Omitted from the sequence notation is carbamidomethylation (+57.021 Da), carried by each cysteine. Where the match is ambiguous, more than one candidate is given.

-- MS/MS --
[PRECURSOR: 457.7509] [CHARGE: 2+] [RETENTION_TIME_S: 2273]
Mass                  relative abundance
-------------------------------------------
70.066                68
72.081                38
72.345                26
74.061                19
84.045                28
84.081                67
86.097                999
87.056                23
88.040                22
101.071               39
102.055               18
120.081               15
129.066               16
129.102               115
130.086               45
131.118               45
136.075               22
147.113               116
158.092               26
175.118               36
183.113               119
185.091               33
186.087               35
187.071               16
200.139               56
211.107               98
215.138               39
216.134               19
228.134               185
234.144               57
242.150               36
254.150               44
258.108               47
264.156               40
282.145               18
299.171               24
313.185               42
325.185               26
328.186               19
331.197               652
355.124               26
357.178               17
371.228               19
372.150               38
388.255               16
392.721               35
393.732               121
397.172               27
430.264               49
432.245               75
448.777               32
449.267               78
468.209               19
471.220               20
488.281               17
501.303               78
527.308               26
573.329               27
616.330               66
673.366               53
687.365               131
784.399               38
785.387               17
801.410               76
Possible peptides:
1. LNADAVPSK (99%)
Molecular formula: C39H67N11O14 | Theoretical neutral mass: 913.4869 Da | Precursor error: +0.4 ppm | Matched intensity: 74% | Bonds covered: 8 of 8
Fragment annotation: 70.066 is immonium P, 72.081 is immonium V, 84.081 is immonium K-NH3, 86.097 is immonium L/I, 87.056 is immonium N, 88.040 is immonium D, 129.102 is y1-H2O, 130.086 is y1-NH3, 147.113 is y1, 158.092 is int NA-CO, 185.091 is int PS, 186.087 is int NA, 187.071 is int AD, 200.139 is a2, 211.107 is b2-NH3, 216.134 is y2-H2O, 228.134 is b2, 234.144 is y2, 242.150 is y5-H2O++, 258.108 is int ADA, 282.145 is b3-NH3, 299.171 is b3, 313.185 is y3-H2O, 331.197 is y3, 357.178 is int ADAV, 372.150 is int NADA, 397.172 is b4-NH3, 430.264 is y4, 468.209 is b5-NH3, 501.303 is y5, 616.330 is y6, 687.365 is y7, 801.410 is y8

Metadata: The sample originates from Drosophila melanogaster. Sample details: material: whole adult flies; extract: anti-GFP immunoprecipitate. The digestion used trypsin. The instrument used was Q Exactive.